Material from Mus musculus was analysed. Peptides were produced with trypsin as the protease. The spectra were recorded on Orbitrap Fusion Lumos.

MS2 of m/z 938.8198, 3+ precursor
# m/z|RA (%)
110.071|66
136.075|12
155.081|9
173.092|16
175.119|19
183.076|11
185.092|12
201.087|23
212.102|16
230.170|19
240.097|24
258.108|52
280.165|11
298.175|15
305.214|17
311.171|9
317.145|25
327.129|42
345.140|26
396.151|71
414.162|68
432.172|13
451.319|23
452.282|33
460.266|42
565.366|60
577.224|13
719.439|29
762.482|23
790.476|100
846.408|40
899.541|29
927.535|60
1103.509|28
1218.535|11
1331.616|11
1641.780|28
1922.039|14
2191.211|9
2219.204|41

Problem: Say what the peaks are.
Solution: 175.119 y1+ +R, 460.266 y3+ +WV, 846.408 y7+, 1103.509 y10+ +AAD, 1218.535 y11+ +D, 1331.616 y12+ +L, 1641.780 y16+, 452.282 b1+ +(tmtpro)-F, 565.366 b2+ +L, 719.439 b4+ +PG, 790.476 b5+ +A, 927.535 b6+ +H, 762.482 a5+, 899.541 a6+, 155.081 internal PG, 185.092 internal SP, 212.102 internal PGG, 258.108 internal DAA, 311.171 internal PGGV, 345.140 internal AADS, 110.071 immonium H, 305.214 intact tag

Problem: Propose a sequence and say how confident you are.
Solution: (tmtpro)-FLPGAHVFPGGVLDAADSSPDWVR, confident